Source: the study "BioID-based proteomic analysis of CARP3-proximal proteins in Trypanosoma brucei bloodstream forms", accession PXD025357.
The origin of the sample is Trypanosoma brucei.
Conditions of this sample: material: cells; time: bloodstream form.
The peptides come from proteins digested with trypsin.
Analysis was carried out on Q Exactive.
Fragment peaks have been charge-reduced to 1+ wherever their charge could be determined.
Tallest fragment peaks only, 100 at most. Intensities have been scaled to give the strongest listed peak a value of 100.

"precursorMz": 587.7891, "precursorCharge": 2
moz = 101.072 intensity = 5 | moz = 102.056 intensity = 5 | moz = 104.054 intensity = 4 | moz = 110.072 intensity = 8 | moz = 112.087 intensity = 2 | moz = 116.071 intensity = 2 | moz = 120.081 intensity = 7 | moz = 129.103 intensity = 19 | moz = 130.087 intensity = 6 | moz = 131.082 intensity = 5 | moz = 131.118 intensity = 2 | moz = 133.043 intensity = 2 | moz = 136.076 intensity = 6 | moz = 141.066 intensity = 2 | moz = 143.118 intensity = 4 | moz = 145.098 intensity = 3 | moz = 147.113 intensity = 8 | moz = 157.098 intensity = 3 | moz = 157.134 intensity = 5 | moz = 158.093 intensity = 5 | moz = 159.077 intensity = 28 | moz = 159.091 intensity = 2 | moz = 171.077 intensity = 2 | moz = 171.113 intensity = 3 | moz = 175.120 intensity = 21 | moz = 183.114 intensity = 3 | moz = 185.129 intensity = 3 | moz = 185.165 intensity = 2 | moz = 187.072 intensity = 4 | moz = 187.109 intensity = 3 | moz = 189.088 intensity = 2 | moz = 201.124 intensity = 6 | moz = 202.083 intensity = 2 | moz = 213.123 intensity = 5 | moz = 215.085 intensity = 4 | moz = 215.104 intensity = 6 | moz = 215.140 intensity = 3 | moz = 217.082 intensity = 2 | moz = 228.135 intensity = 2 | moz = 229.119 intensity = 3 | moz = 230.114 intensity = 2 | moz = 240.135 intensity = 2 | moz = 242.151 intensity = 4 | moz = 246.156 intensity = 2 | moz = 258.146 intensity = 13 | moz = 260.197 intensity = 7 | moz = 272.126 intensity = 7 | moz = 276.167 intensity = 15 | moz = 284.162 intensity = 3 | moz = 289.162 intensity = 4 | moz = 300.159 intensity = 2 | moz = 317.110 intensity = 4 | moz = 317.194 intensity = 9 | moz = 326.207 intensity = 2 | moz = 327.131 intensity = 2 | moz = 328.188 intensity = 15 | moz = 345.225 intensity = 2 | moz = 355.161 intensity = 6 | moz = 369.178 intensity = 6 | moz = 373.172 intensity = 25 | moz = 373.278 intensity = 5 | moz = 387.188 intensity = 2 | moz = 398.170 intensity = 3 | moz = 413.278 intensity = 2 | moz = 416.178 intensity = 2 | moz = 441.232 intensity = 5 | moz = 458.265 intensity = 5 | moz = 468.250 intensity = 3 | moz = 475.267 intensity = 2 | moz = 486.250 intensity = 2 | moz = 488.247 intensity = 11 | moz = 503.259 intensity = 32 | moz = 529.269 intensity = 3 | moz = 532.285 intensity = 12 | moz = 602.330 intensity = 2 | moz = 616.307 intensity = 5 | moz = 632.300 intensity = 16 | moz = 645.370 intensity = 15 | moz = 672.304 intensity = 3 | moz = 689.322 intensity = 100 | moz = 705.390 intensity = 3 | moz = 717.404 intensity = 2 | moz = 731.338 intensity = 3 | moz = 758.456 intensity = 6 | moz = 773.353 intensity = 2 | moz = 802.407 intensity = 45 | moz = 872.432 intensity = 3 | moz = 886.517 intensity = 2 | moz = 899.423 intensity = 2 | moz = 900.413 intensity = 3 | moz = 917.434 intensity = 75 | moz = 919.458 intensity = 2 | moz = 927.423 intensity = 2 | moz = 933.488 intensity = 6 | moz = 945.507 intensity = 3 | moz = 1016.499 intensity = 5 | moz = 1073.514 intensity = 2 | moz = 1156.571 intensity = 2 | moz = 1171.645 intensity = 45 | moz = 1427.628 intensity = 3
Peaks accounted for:
y1	175.120
y2	246.156
y3	317.194
y5	503.259
y6	632.300
y7	689.322
y8	802.407
y9	917.434
y10	1016.499
y11	1073.514
b2	159.077
b3	258.146
b4	373.172
y1-NH3	158.093
y9-H2O	899.423
y9-NH3	900.413
b2-H2O	141.066
b3-H2O	240.135
b4-H2O	355.161
b5-H2O	468.250
a2	131.082
int(GV-CO)	129.103
int(LG-CO)	143.118
int(GV)	157.098
int(LG)	171.113
int(GE)	187.072
int(VD-CO)	187.109
int(DL-CO)	201.124
int(VD)	215.104
int(DL)	229.119
int(GVD)	272.126
int(VDL)	328.188
Imm-E	102.056
Imm-R-NH3	112.087
Peptide candidates:
  TGVDLGEGEAAR 99%
Modified residues: none
Molecular formula: C47H79N15O20
Calculated monoisotopic mass: 1173.5626 Da
Explained intensity: 61%
Backbone bonds with an ion: 10 of 11
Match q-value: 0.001
Taxon: Trypanosoma brucei
Precursor neutral mass: 1173.564 Da
Cleavage: one end was not made by the enzyme
Order taken from the database: G8-E9